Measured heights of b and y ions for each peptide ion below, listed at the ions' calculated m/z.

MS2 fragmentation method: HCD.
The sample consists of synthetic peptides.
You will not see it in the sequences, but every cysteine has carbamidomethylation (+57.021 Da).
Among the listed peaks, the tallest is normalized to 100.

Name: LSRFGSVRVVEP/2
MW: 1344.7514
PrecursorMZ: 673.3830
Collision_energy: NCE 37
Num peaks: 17
116.07 75 y1
201.12 20 b2
245.11 3 y2
357.22 28 b3
452.26 57 b8++
501.80 13 b9++
504.29 3 b4
551.33 18 b10++
573.32 20 y10++
599.35 5 y5
615.85 100 b11++
616.84 10 y11++
648.35 8 b6
747.41 5 b7
785.45 8 y7
842.47 35 y8
989.54 52 y9

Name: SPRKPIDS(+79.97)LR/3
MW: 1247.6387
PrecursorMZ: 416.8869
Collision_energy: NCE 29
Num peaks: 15
175.12 40 y1
185.09 8 b2
235.15 9 b4++
283.67 34 b5++
288.20 45 y2
340.22 29 b6++
341.19 13 b3
390.69 10 y6++
397.73 15 b7++
469.29 100 b4
570.23 13 y4
581.31 6 y9++
679.42 5 b6
683.31 7 y5
780.37 3 y6

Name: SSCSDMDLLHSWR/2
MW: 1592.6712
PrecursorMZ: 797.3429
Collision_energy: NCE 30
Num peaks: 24
175.07 12 b2
175.12 24 y1
335.10 17 b3
361.20 24 y2
448.23 75 y3
529.27 10 y8++
537.16 14 b5
585.29 100 y4
586.78 4 y9++
630.30 13 y10++
668.20 3 b6
698.37 58 y5
710.31 66 y11++
753.83 16 y12++
783.23 14 b7
811.46 50 y6
896.31 15 b8
926.48 54 y7
1057.52 51 y8
1146.46 19 b10
1172.55 46 y9
1233.49 4 b11
1259.58 70 y10
1419.61 14 y11

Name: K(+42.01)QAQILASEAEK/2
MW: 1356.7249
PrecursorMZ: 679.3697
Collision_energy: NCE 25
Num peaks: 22
147.11 6 y1
276.16 5 y2
299.17 85 b2
347.19 9 y3
370.21 28 b3
476.24 6 y4
498.27 19 b4
563.27 22 y5
594.32 7 y11++
611.35 21 b5
634.30 33 y6
724.44 11 b6
747.39 47 y7
795.47 7 b7
860.47 27 y8
882.50 2 b8
988.53 29 y9
1011.55 2 b9
1059.57 100 y10
1082.58 2 b10
1187.63 9 y11
1211.63 2 b11

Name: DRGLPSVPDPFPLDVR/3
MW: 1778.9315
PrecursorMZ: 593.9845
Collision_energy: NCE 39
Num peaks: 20
175.12 12 y1
272.14 4 b2
274.19 95 y2
300.18 14 y5++
329.16 1 b3
373.71 2 y6++
389.21 7 y3
422.24 5 y7++
442.24 14 b4
502.30 6 y4
599.35 100 y5
626.33 45 b6
725.39 41 b7
726.40 10 y13++
746.42 13 y6
822.45 2 b8
843.47 89 y7
937.47 24 b9
958.50 5 y8
1055.55 6 y9

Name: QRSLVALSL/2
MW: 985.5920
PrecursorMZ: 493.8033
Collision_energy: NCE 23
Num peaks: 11
132.10 14 y1
219.13 82 y2
328.20 9 b6++
332.22 7 y3
384.74 21 b7++
403.26 3 y4
428.26 27 b8++
584.35 18 b5
655.39 46 b6
768.47 100 b7
855.50 18 b8

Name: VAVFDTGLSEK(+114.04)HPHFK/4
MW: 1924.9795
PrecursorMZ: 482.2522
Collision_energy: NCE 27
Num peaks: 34
147.11 5 y1
171.11 50 b2
264.65 3 y4++
270.18 8 b3
294.18 7 y2
303.17 2 y6+++
333.18 1 y5++
375.19 4 y8+++
412.89 2 y9+++
417.25 4 b4
431.24 5 y3
431.89 2 y10+++
454.25 6 y6++
465.58 4 y11+++
518.77 4 y7++
528.29 25 y4
532.28 6 b5
552.94 13 y13+++
562.29 57 y8++
585.97 10 y14+++
618.83 20 y9++
631.32 1 b11++
633.32 2 b6
647.34 48 y10++
665.35 7 y5
690.35 6 b7
697.86 47 y11++
755.38 87 y12++
828.91 100 y13++
878.44 2 y14++
907.49 4 y6
1036.53 3 y7
1123.56 6 y8
1236.65 1 y9

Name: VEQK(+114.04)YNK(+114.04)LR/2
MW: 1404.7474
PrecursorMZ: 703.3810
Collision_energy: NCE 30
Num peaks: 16
175.12 33 y1
229.12 21 b2
288.20 19 y2
357.18 13 b3
525.30 9 y6++
530.34 15 y3
589.33 27 y7++
599.31 14 b4
616.33 4 b8++
644.38 54 y4
653.85 9 y8++
762.38 10 b5
807.45 100 y5
1049.59 45 y6
1177.64 28 y7
1231.64 5 b8

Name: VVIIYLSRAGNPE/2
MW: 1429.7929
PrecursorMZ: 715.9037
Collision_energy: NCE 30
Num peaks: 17
148.06 4 y1
199.14 61 b2
245.11 100 y2
312.23 53 b3
359.16 4 y3
425.31 11 b4
487.21 3 y5
588.38 6 b5
643.32 11 y6
730.35 31 y7
843.43 32 y8
944.59 10 b8
1006.50 69 y9
1015.63 3 b9
1119.58 34 y10
1186.69 42 b11
1232.66 20 y11

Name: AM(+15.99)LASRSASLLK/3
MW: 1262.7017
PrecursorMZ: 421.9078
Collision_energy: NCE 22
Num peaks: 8
147.11 4 y1
219.08 16 b2
260.20 1 y2
332.16 3 b3
431.26 5 y8++
466.78 27 y9++
523.32 100 y10++
596.84 14 y11++